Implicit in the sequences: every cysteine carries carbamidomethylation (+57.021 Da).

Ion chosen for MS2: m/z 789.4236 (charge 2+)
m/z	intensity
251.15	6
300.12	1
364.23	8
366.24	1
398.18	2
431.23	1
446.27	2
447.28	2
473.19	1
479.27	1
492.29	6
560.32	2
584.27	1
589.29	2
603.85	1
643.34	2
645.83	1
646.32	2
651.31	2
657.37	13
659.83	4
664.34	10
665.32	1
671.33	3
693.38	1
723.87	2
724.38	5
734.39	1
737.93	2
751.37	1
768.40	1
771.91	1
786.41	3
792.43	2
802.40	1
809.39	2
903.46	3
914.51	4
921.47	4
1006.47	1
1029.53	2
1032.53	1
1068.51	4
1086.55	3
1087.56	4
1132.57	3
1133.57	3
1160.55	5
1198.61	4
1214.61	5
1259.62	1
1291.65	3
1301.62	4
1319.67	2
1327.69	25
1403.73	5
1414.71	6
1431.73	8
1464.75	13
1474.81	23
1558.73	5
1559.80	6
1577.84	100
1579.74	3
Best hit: LHLQGDKEPNWLK (very strong)
Error: -2.2 ppm
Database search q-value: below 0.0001
Protein: Cholesteryl ester transfer protein (LOC116048675, A0A8D0B0U5)
Location: 178-190
Annotation:
251.15 → b2
364.23 → b3
398.18 → int PNW
446.27 → y3
492.29 → b4
560.32 → y4
646.32 → b6-H2O
651.31 → b11-NH3 2+
657.37 → y5
659.83 → b11 2+
664.34 → b6
723.87 → y12-H2O 2+
768.40 → y6-H2O
786.41 → y6
792.43 → b7
903.46 → b8-H2O
914.51 → y7
921.47 → b8
1029.53 → y8
1086.55 → y9
1132.57 → b10
1133.57 → b10 M+1
1214.61 → y10
1301.62 → b11-NH3
1327.69 → y11
1403.73 → a12
1414.71 → b12-NH3
1431.73 → b12
1464.75 → y12
1577.84 → p

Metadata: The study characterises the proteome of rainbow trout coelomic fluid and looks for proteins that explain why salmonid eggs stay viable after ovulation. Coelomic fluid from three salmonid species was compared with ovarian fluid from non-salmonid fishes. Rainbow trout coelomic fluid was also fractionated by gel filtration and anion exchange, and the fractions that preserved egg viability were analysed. Cleaved with trypsin. Acquisition was done on timsTOF Pro.